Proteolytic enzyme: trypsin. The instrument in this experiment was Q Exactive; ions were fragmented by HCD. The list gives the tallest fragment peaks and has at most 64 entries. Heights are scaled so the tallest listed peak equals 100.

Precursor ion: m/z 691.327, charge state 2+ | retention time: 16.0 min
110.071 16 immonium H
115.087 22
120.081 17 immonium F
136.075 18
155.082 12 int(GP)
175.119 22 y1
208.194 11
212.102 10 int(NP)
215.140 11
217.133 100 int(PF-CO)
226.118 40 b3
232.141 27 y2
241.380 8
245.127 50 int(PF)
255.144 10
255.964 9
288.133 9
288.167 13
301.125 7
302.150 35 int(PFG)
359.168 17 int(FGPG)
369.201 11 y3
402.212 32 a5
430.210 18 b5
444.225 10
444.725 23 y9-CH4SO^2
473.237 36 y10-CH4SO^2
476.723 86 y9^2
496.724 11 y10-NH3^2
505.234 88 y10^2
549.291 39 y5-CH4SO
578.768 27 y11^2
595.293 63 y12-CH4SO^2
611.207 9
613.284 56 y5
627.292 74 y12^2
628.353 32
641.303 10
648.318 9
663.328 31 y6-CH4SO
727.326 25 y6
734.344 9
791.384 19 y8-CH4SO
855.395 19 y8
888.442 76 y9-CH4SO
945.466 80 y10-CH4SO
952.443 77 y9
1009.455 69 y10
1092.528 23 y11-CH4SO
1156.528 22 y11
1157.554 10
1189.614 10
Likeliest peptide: GAPFGPGANPM(+15.99)HGR - 95%
Intensity explained: 86%
Bonds covered: 10 of 13
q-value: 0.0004
Termini: one end was not made by the enzyme